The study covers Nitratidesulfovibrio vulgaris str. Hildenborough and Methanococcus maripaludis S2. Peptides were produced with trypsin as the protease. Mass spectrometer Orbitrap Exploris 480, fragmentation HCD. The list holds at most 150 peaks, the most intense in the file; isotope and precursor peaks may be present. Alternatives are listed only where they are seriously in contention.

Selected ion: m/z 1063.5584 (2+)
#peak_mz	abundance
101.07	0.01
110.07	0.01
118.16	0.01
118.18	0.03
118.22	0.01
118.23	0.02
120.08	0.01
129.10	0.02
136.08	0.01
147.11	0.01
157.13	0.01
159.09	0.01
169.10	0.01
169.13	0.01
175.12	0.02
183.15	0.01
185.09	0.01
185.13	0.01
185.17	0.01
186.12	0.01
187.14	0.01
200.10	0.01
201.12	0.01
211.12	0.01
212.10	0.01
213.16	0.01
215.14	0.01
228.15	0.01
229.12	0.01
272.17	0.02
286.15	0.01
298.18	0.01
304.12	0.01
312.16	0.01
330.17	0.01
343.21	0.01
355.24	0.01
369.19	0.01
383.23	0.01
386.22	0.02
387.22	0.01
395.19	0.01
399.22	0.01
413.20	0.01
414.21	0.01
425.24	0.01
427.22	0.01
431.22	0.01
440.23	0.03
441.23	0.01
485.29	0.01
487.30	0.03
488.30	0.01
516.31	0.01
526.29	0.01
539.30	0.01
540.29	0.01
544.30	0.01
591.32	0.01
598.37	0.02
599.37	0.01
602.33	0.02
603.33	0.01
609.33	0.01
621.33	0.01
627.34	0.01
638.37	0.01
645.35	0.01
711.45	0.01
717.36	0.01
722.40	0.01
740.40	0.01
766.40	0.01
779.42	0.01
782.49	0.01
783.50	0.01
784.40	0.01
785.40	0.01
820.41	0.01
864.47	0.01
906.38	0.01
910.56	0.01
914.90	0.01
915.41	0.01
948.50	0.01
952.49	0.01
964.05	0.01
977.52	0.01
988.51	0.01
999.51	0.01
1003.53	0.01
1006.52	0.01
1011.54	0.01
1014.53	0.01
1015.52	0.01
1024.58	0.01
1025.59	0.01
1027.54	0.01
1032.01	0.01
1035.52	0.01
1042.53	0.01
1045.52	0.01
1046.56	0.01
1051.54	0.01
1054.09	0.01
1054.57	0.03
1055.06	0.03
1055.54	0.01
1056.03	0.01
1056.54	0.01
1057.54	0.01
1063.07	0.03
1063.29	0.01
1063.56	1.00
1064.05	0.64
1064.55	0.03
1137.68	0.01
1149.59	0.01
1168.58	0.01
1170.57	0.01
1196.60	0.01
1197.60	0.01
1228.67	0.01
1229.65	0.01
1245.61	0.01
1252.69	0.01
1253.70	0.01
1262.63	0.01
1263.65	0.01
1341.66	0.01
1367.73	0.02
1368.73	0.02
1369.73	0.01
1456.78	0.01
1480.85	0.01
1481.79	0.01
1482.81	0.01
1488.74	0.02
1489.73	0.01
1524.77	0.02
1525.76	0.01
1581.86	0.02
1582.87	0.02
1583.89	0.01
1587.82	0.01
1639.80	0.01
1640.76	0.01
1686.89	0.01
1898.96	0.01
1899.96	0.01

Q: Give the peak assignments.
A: 175.12 is y1 +R, 487.30 is y4 +IAQ, 602.33 is y5 +D, 717.36 is y6 +D, 977.52 is y8 +FI, 1262.63 is y11 +GVE, 1488.74 is y13 +PE, 1587.82 is y14 +V, 1686.89 is y15 +V, 1898.96 is y17 +PD, 228.15 is b2 +AR, 440.23 is b4 +PD, 539.30 is b5 +V, 638.37 is b6 +V, 864.47 is b8 +PE, 1149.59 is b11 +GVE, 1524.77 is b14 +FID, 1639.80 is b15 +D, 820.41 is b15++, 286.15 is y2-NH3, 1245.61 is y11-NH3, 211.12 is b2-NH3, 621.33 is b6-NH3, 1003.53 is b10-NH3, 1063.56 is precursor++, 312.16 is internal-PDV, 425.24 is internal-VVPE, 101.07 is immonium Q, 120.08 is immonium F, 441.23 is b4 iso1, 603.33 is y5 iso1, 1899.96 is y17 iso1

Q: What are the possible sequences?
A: ARPDVVPEGVEFIDDIAQR
P(correct): 99%

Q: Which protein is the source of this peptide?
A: Conserved domain protein (DVU_3017, Q726T9, Nitratidesulfovibrio vulgaris), residues 114 to 132.